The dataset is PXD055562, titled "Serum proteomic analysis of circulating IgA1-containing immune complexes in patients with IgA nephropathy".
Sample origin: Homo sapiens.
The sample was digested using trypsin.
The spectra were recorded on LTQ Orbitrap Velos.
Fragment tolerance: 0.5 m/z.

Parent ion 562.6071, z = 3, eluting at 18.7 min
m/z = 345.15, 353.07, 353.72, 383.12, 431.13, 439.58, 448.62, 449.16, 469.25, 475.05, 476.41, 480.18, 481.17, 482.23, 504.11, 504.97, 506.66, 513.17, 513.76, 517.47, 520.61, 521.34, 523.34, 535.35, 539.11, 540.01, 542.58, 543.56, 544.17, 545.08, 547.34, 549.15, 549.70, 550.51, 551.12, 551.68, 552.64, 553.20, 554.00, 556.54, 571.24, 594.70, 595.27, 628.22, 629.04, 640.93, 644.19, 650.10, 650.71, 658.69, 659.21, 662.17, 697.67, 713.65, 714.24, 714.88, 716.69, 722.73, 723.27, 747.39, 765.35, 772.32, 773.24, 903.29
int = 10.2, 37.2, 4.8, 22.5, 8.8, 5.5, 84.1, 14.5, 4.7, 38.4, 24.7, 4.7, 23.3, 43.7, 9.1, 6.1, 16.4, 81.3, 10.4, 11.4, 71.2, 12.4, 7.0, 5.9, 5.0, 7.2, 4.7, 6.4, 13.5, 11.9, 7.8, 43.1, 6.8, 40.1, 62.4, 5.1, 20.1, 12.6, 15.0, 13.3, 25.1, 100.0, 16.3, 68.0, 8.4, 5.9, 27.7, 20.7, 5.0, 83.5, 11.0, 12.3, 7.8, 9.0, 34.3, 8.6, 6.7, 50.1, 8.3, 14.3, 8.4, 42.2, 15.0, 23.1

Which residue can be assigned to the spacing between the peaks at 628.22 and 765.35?
The gap comes to 137.13. The residue that fits is histidine (H), residue mass 137.06.

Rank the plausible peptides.
- QLQQYEMHGPEGLR (high, 99%)

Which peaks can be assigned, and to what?
  345.15 y_3
  571.24 y_5
  628.22 y_6
  765.35 y_7
  383.12 y_7++
  448.62 y_8++
  513.17 y_9++
  594.70 y_10++
  658.69 y_11++
  722.73 y_12++
  480.18 b_4-H2O
  481.17 b_4-NH3
  772.32 b_6-H2O
  747.39 b_13-H2O++ or y_7-H2O
  629.04 y_6 isotope
  773.24 b_6-H2O isotope

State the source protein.
Alpha-2-macroglobulin (A2M, P01023), residues 691 to 704.

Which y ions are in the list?
y3, y5, y6, y7, y8, y9, y10, y11 and y12.

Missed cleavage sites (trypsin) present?
No missed sites.

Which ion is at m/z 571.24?
For m/z 571.24, the assignment is y_5: the last 5 residues (PEGLR), charge 1+.